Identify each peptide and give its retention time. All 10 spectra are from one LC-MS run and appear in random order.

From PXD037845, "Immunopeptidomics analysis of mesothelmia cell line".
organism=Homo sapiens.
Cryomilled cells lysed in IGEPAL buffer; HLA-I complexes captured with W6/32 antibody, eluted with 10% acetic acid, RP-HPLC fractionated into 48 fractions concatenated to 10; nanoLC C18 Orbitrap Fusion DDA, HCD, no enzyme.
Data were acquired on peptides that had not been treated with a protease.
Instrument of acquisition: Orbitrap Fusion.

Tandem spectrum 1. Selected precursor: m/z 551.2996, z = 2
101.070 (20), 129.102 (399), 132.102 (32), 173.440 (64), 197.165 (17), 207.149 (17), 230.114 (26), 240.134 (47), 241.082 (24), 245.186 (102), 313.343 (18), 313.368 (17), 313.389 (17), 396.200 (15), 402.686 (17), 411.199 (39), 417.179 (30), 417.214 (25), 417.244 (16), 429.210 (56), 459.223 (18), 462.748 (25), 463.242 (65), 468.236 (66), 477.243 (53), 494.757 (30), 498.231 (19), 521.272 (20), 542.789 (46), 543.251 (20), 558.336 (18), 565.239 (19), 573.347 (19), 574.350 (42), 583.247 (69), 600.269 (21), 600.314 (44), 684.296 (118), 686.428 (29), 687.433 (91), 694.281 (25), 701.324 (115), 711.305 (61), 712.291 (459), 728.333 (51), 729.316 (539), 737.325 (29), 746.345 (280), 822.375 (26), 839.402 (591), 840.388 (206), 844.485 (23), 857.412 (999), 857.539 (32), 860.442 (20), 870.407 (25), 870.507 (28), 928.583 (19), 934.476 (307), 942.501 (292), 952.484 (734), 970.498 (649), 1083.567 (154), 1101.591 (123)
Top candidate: QEREGEKLI [99%]
Fragment matches: 101.07 a1; 132.10 y1; 230.11 a2; 241.08 b2-NH3; 245.19 y2; 396.20 b3-H2O; 429.21 b7++; 477.24 b8-NH3++; 542.79 p-NH3++; 543.25 b4; 583.25 b5-NH3; 600.27 b5; 701.32 a6; 711.31 b6-H2O; 712.29 b6-NH3; 729.32 b6; 839.40 b7-H2O; 840.39 b7-NH3; 844.49 y7; 857.41 b7; 942.50 a8; 952.48 b8-H2O; 970.50 b8; 1101.59 p
tR = 25.8 min

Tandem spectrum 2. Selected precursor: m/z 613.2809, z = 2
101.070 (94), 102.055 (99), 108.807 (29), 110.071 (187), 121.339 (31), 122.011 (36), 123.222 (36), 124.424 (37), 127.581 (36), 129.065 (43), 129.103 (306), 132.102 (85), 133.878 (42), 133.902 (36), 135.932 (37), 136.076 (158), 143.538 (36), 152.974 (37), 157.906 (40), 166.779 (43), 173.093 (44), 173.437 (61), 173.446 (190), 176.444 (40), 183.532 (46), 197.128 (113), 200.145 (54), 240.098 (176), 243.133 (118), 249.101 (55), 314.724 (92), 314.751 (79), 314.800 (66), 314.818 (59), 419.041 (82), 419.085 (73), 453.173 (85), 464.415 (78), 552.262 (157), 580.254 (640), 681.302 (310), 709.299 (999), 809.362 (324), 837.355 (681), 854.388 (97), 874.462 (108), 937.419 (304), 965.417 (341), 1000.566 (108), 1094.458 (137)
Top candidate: REYMEQQEI [99%]
Fragment matches: 101.07 imm. Q; 102.06 imm. E; 132.10 y1; 136.08 imm. Y; 243.13 y2-H2O; 552.26 a4; 580.25 b4; 681.30 a5; 709.30 b5; 809.36 a6; 837.36 b6; 937.42 a7; 965.42 b7; 1094.46 b8
tR = 36.8 min

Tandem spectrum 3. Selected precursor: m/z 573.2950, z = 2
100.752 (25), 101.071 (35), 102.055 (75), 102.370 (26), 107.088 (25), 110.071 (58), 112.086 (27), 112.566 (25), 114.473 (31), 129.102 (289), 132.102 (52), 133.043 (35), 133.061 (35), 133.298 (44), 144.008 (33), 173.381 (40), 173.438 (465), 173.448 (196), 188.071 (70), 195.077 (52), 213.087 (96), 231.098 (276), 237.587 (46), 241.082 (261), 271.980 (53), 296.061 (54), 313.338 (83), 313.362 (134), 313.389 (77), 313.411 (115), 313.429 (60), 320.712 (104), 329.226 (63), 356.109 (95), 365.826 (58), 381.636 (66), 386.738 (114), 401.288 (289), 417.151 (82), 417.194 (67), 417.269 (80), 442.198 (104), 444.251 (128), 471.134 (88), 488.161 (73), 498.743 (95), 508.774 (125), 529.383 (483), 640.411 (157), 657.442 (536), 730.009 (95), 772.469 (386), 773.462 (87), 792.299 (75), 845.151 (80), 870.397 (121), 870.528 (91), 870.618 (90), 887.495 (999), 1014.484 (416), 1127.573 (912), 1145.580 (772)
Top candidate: EEDDQKRLL [99%]
Fragment matches: 101.07 imm. Q; 102.06 a1; 112.09 imm. R-NH3; 132.10 y1; 231.10 a2; 241.08 b2-H2O; 320.71 y5-NH3++; 329.23 y5++; 356.11 b3-H2O; 386.74 y6++; 401.29 y3; 442.20 b7-H2O++; 444.25 y7++; 471.13 b4-H2O; 488.16 int(EDDQ); 498.74 b8-H2O++; 508.77 y8++; 529.38 y4; 640.41 y5-NH3; 657.44 y5; 772.47 y6; 887.50 y7; 1014.48 b8; 1145.58 p
tR = 26.7 min

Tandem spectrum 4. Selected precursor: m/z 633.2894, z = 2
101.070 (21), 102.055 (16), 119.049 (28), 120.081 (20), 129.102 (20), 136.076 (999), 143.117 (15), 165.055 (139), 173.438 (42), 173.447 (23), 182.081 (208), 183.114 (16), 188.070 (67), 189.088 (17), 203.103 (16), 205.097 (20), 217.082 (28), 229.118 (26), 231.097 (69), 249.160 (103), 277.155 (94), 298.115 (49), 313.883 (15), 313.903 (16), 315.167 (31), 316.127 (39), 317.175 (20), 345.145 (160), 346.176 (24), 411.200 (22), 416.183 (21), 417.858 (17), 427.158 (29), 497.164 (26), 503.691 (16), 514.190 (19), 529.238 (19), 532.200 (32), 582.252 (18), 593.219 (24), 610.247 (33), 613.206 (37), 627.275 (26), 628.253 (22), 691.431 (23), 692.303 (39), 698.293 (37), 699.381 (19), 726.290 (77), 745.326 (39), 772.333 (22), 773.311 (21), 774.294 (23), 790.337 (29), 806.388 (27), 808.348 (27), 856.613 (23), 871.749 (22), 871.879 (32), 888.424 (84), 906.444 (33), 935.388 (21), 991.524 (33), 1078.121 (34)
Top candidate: SENNSLYLYY [99%]
Fragment matches: 102.06 imm. E; 136.08 imm. Y; 182.08 y1; 189.09 a2; 217.08 b2; 249.16 int(LY-CO); 277.16 int(LY); 298.12 int(NNS-H2O); 315.17 int(NSL); 316.13 int(NNS); 345.15 y2; 427.16 b4-H2O; 514.19 b5-H2O; 532.20 b5; 627.28 b6-H2O; 628.25 b6-NH3; 790.34 b7-H2O; 808.35 b7
tR = 77.2 min

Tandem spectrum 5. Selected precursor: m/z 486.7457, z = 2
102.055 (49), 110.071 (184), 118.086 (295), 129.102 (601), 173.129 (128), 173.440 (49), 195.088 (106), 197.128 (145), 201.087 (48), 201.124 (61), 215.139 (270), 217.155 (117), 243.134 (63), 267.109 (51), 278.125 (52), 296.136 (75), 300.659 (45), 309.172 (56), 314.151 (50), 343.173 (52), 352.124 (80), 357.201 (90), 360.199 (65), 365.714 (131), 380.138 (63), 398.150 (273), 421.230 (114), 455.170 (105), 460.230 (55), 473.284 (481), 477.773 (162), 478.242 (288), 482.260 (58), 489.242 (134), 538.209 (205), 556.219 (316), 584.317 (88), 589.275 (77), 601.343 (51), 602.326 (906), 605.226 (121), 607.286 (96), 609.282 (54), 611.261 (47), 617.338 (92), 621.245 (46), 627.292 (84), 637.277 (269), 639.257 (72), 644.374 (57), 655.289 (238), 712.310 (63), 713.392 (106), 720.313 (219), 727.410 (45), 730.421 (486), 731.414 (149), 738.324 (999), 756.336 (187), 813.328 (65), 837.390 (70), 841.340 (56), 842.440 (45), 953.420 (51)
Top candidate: MEHGTVTVV [99%]
Fragment matches: 102.06 imm. E; 110.07 imm. H; 118.09 y1; 217.16 y2; 278.13 int(HGT-H2O); 296.14 int(HGT); 380.14 b3-H2O; 398.15 b3; 455.17 b4; 538.21 b5-H2O; 556.22 b5; 627.29 a6; 637.28 b6-H2O; 655.29 b6; 738.32 b7-H2O; 756.34 b7; 837.39 b8-H2O
tR = 32.6 min

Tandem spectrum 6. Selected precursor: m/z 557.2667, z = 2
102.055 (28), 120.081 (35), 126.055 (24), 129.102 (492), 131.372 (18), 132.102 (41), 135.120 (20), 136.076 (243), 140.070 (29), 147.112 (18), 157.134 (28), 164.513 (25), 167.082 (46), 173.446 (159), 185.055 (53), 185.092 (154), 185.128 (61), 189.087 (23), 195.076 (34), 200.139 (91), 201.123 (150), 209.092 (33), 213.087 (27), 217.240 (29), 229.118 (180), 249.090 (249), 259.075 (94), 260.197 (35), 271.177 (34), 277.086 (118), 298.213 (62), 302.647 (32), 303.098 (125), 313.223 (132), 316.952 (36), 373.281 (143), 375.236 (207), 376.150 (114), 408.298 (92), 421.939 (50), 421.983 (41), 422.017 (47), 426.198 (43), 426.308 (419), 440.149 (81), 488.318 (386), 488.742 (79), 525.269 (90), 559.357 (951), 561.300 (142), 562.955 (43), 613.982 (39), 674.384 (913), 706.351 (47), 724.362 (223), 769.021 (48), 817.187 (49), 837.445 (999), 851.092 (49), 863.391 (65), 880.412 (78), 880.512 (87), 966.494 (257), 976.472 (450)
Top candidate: M(ox)EYDALSRL [99%]
Fragment matches: 102.06 imm. E; 132.10 y1; 136.08 imm. Y; 157.13 int(AL-CO); 185.13 int(AL); 201.12 int(LS); 213.09 b2-CH4SO; 249.09 a2; 259.08 b2-H2O; 271.18 y2-NH3; 277.09 b2; 375.24 y3; 376.15 b3-CH4SO; 440.15 b3; 488.32 y4; 525.27 p-CH4SO++; 559.36 y5; 674.38 y6; 837.45 y7; 966.49 y8
tR = 54.2 min

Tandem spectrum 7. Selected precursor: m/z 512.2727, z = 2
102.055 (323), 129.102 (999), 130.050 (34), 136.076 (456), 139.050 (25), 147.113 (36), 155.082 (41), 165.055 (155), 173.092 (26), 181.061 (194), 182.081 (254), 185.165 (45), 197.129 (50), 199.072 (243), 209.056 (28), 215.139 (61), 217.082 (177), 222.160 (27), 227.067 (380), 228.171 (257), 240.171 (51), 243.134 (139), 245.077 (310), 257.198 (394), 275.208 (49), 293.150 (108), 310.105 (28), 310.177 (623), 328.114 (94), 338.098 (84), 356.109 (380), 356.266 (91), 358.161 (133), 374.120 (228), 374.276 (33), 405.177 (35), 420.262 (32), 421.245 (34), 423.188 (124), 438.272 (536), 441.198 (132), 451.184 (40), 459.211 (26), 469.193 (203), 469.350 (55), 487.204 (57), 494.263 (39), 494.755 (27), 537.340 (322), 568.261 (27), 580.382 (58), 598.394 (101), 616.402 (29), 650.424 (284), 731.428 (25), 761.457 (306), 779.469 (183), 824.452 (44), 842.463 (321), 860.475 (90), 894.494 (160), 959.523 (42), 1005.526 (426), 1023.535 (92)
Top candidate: EDELVKKY [99%]
Fragment matches: 102.06 a1; 136.08 imm. Y; 182.08 y1; 215.14 int(EL-CO); 217.08 a2; 227.07 b2-H2O; 228.17 int(VK); 243.13 int(EL); 245.08 b2; 257.20 int(KK); 293.15 y2-NH3; 310.18 y2; 356.11 b3-H2O; 356.27 int(VKK); 358.16 int(DEL); 374.12 b3; 420.26 y3-H2O; 421.25 y3-NH3; 438.27 y3; 459.21 a4; 469.19 b4-H2O; 469.35 int(LVKK); 487.20 b4; 537.34 y4; 568.26 b5-H2O; 650.42 y5; 761.46 y6-H2O; 779.47 y6; 824.45 b7-H2O; 842.46 b7; 894.49 y7; 1023.54 p
tR = 29.5 min

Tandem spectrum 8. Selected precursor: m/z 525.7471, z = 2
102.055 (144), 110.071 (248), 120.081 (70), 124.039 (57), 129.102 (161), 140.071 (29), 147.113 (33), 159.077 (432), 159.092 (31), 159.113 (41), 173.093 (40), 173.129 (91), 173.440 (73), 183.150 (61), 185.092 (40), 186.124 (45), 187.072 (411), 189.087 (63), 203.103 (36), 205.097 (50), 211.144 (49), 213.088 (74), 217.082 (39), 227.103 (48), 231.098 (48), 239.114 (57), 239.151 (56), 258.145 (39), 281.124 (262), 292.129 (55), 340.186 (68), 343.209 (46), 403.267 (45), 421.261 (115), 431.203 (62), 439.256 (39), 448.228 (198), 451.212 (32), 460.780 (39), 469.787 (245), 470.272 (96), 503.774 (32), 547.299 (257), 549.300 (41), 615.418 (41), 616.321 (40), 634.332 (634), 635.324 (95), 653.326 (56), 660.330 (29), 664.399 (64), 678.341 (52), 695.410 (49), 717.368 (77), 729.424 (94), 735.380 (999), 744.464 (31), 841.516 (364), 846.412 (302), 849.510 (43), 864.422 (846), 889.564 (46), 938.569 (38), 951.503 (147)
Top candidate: GEETSVRSW [99%]
Fragment matches: 102.06 imm. E; 159.08 a2; 159.09 imm. W; 187.07 b2; 189.09 int(TS); 203.10 int(ET-CO); 205.10 y1; 213.09 int(ET-H2O); 231.10 int(ET); 292.13 y2; 343.21 int(SVR); 431.20 y3-NH3; 448.23 y3; 547.30 y4; 616.32 y5-H2O; 634.33 y5; 717.37 y6-H2O; 735.38 y6; 864.42 y7
tR = 33.4 min

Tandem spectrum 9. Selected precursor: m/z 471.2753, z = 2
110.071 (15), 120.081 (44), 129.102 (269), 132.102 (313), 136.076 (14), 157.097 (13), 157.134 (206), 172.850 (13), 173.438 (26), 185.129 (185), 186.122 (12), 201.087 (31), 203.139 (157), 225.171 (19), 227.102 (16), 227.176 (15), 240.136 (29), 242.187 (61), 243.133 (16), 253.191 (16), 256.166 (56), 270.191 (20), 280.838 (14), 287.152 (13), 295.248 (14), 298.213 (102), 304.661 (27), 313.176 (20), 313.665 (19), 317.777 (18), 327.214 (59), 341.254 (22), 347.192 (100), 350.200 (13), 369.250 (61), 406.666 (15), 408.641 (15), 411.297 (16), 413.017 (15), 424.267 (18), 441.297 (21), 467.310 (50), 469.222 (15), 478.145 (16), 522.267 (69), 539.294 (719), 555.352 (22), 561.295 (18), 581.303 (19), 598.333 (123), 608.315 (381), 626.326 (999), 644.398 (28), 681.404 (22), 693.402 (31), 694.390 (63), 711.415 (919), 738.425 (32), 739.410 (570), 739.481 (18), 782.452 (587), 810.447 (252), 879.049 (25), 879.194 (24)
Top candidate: RLGPDSLAL [99%]
Fragment matches: 132.10 y1; 185.13 y2-H2O; 203.14 y2; 270.19 b2; 298.21 y3-H2O; 304.66 b6-H2O++; 313.67 b6++; 327.21 b3; 424.27 b4; 522.27 b5-NH3; 539.29 b5; 598.33 a6; 608.32 b6-H2O; 626.33 b6; 711.42 a7; 739.41 b7; 782.45 a8; 810.45 b8
tR = 59.0 min

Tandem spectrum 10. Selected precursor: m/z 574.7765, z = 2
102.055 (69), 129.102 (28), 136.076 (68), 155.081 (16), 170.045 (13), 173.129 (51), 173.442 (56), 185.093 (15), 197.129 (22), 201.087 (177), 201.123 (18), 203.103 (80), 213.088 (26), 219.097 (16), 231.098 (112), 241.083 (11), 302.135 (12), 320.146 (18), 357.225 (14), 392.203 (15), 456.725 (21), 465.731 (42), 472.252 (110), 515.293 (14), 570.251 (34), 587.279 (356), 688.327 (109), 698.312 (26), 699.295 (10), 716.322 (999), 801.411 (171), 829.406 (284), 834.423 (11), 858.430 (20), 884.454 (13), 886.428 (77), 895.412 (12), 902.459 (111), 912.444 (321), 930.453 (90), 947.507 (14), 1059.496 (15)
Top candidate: RSIDDEITEA [99%]
Fragment matches: 102.06 imm. E; 173.13 int(SI-CO); 201.09 y2-H2O; 201.12 int(SI); 203.10 int(TE-CO); 213.09 int(TE-H2O); 219.10 y2; 231.10 int(TE); 302.14 y3-H2O; 320.15 y3; 357.23 b3; 456.73 b8-H2O++; 465.73 b8++; 472.25 b4; 570.25 b5-NH3; 587.28 b5; 688.33 a6; 698.31 b6-H2O; 699.30 b6-NH3; 716.32 b6; 801.41 a7; 829.41 b7; 902.46 a8; 912.44 b8-H2O; 930.45 b8; 1059.50 b9
tR = 41.0 min